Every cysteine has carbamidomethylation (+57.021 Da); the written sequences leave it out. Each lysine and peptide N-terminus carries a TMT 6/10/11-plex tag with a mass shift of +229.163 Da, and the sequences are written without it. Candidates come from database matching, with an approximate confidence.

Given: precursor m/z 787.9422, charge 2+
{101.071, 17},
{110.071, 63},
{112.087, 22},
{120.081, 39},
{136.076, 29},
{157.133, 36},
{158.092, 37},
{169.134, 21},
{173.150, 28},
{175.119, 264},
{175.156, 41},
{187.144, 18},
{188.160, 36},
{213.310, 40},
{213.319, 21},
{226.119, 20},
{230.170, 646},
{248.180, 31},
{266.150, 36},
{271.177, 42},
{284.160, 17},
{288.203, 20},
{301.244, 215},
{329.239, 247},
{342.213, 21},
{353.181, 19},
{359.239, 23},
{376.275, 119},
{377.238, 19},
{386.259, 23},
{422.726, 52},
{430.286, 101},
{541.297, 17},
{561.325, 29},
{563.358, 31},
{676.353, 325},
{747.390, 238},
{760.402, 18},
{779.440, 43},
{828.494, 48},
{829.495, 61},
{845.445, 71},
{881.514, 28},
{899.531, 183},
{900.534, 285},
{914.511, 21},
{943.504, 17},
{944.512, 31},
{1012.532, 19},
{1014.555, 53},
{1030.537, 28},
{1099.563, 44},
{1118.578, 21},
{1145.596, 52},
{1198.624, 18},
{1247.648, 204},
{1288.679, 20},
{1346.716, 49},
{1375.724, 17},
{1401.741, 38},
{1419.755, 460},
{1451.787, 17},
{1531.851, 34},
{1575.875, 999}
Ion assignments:
175.119 y1
288.203 y2
359.239 y3
828.494 y8
899.531 y9
1014.555 y10
1145.596 y11
329.239 b1
430.286 b2
561.325 b3
676.353 b4
747.390 b5
943.504 b7
1030.537 b8
158.092 y1-NH3
271.177 y2-NH3
342.213 y3-NH3
881.514 y9-H2O
1012.532 b8-H2O
1099.563 b9-H2O
1198.624 b10-H2O
301.244 a1
266.150 internal PVS-H2O
284.160 internal PVS
541.297 internal PVSSVA
112.087 imm(R-NH3)
230.170 cleaved tag
Top hit: VTMDAPVSSVALR
Confidence in the match: firm
Mods: only the fixed ones | Elemental formula: C65[13C]4H120N17[15N]O21S | Precursor mass error: -0.1 ppm | Matched intensity: 47% | Bonds covered: 10 of 12 | Species: Homo sapiens | Order taken from the database: P6-V7, S9-V10

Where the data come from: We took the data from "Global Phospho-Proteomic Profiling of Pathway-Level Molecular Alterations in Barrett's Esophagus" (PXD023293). The biological source of the sample is Homo sapiens. The sample: material: esophageal biopsy; multiplexed: Barrett's esophagus, paired adjacent normal and non-Barrett's control biopsies. Proteolysis: trypsin. The experiment used Q Exactive HF-X as its mass spectrometer. Multiply charged fragments may be listed at their singly charged m/z, since the data were charge-deconvoluted.